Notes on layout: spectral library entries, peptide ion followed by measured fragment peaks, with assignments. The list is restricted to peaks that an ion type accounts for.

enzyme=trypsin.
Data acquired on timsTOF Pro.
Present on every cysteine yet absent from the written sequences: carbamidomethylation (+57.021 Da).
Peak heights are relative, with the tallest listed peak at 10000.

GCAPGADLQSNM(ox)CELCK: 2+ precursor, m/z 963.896
289.095;151 [b3]|307.143;198 [y2]|341.144;265 [internal PGAD]
420.226;235 [y3]|443.169;113 [b5]|454.229;100 [internal PGADL]
514.206;432 [b6]|549.269;108 [y4]|582.288;166 [internal PGADLQ]
629.233;188 [b7]|709.299;192 [y5]|742.318;369 [b8]
856.333;160 [y6]|870.376;391 [b9]|970.375;213 [y7]
1057.408;814 [y8]|1185.466;500 [y9]|1298.550;323 [y10]
1413.579;316 [y11]|1541.640;153 [y13]|1574.695;550 [y14-CH4SO]
1638.693;8330 [y14]|1645.729;151 [y15-CH4SO]|1691.704;118 [y15-H2O]
1709.726;2211 [y15]|1926.781;10000 [p]
Confidence in the match: firm, 99%

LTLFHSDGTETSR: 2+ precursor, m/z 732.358
310.210;331 [b3-H2O]|475.290;110 [b4]|559.744;273 [y10-H2O++]
584.353;579 [a5]|594.336;100 [b5-H2O]|612.347;477 [b5]
650.307;894 [y6]|675.814;885 [y12++]|699.380;234 [b6]
765.333;900 [y7]|814.407;147 [b7]|852.364;2959 [y8]
971.413;607 [y9-H2O]|989.425;2744 [y9]|1136.493;2274 [y10]
1231.562;178 [y11-H2O]|1249.576;1345 [y11]|1332.613;175 [y12-H2O]
1463.706;10000 [p]
Confidence in the match: firm, 99%

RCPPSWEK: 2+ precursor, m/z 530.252
258.141;2173 [y2-H2O]|276.154;829 [y2]|289.143;1105 [a2]
317.141;2026 [b2]|414.190;958 [b3]|570.277;2781 [a5]
580.259;1271 [b5-H2O]|598.275;10000 [b5]|784.351;5435 [b6]
885.395;3721 [y7-H2O]
Confidence in the match: good, 85%